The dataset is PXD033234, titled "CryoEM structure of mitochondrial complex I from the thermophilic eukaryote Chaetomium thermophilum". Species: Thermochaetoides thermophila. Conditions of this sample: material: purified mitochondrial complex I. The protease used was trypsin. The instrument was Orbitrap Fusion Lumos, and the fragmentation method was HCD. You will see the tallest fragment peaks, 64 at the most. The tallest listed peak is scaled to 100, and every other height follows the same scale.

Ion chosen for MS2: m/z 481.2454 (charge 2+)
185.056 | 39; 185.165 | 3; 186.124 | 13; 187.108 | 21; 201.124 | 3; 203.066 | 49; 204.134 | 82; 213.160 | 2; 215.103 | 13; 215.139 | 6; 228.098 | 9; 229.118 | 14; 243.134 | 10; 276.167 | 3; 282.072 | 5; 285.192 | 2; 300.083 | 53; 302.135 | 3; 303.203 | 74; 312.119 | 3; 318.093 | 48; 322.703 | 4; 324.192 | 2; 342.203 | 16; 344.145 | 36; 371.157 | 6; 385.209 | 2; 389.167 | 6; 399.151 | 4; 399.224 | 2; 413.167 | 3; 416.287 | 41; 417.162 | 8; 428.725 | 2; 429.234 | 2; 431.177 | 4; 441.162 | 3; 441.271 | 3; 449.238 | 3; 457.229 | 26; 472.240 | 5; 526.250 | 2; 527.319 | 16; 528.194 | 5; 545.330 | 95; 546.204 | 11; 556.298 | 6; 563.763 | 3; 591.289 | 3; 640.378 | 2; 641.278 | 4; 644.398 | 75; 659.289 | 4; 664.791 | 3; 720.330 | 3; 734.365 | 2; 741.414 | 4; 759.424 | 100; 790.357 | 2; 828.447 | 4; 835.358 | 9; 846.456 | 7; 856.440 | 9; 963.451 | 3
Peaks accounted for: 204.134 [y2 +GK] | 303.203 [y3 +V] | 416.287 [y4 +I] | 545.330 [y5 +E] | 644.398 [y6 +V] | 322.703 [y6++] | 759.424 [y7 +D] | 846.456 [y8 +S] | 203.066 [b2 +DS] | 318.093 [b3 +D] | 417.162 [b4 +V] | 546.204 [b5 +E] | 659.289 [b6 +I] | 186.124 [y2-H2O] | 187.108 [y2-NH3] | 285.192 [y3-H2O] | 527.319 [y5-H2O] | 741.414 [y7-H2O] | 828.447 [y8-H2O] | 185.056 [b2-H2O] | 300.083 [b3-H2O] | 399.151 [b4-H2O] | 528.194 [b5-H2O] | 641.278 [b6-H2O] | 389.167 [a4] | 472.240 [p-H2O++] | 185.165 [internal-IV-CO] | 213.160 [internal-IV] | 215.103 [internal-DV] | 215.139 [internal-EI-CO] | 229.118 [internal-VE] | 243.134 [internal-EI] | 302.135 [internal-SDV] | 324.192 [internal-VEI-H2O] | 342.203 [internal-VEI] | 344.145 [internal-DVE] | 399.224 [internal-EIVG] | 431.177 [internal-SDVE] | 441.271 [internal-VEIV] | 457.229 [internal-DVEI]
Assignment: DSDVEIVGK [0.99]
Modifications: none; Elemental formula: C40H68N10O17; Calculated mass: 960.4764 Da; Backbone bonds with an ion: 7 of 8; From protein: Elongation factor Tu (CTHT_0065730, G0SGB5); Position in protein: 284-292; Species: Chaetomium thermophilum; Measured neutral mass: 960.476 Da; Residues whose order the peaks leave open: G8-K9
Further peaks fit a co-eluting peptide: ISDYKDEWETR (3+, m/z 481.22): 201.124 [b2] | 276.167 [y2] | 591.289 [y4] | 720.330 [y5] | 835.358 [y6] | 963.451 [y7]